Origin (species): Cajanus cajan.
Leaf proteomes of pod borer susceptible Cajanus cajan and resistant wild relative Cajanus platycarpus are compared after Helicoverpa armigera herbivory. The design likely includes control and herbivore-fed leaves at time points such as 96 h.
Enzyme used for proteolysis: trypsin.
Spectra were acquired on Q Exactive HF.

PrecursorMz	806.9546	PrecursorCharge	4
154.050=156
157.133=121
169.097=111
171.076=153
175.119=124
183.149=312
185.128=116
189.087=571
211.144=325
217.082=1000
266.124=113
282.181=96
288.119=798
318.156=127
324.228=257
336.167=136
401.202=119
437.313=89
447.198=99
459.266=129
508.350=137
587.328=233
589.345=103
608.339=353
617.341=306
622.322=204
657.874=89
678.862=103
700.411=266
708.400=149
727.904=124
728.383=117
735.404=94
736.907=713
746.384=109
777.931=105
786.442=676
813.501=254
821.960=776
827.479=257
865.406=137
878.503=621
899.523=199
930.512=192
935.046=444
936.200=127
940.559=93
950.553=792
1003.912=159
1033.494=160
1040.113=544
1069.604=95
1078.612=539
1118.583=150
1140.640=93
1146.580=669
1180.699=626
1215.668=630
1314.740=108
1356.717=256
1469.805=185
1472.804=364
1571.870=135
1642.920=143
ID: SEALEPTHPAIPILLAVGTVHQHLIQNGLR
Match confidence: 0.99
Runners-up: -
Elemental formula: C145H238N42O41 | Monoisotopic mass: 3223.7830 Da | Backbone bonds with an ion: 22 of 29 | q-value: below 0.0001 | Protein: glutamate synthase (ferredoxin) (KK1_032080, A0A151RUY7) | Protein positions: 711-740 | Organism: Cajanus cajan | Precursor neutral mass: 3223.789 Da | Residues the ladder does not order: S1-E2, E5-H8, P9-A10, N27-L29
Fragment ions: 157.133 is int. AL-CO, 169.097 is int. PA, 175.119 is y1, 183.149 is int. IP-CO, 185.128 is int. AL, 189.087 is a2, 211.144 is int. IP, 217.082 is b2, 266.124 is int. HQ, 282.181 is int. PAI, 288.119 is b3, 318.156 is int. PTH-H2O, 324.228 is int. IPI, 336.167 is int. PTH, 401.202 is b4, 437.313 is int. IPIL, 459.266 is y4, 508.350 is int. PILLA, 587.328 is y5, 608.339 is y10^2, 617.341 is int. PTHPAI, 622.322 is b12^2, 657.874 is y11^2, 678.862 is b13^2, 700.411 is y6, 708.400 is y12^2, 727.904 is y13-H2O^2, 735.404 is b14^2, 736.907 is y13^2, 777.931 is y14-NH3^2, 786.442 is y14^2, 813.501 is y7, 821.960 is y15^2, 865.406 is b8, 878.503 is y16^2, 935.046 is y17^2, 950.553 is y8, 1033.494 is b10, 1040.113 is y19^2, 1078.612 is y9, 1118.583 is a11, 1146.580 is b11, 1180.699 is y22^2, 1215.668 is y10, 1314.740 is y11, 1356.717 is b13, 1469.805 is b14, 1472.804 is y13, 1571.870 is y14, 1642.920 is y15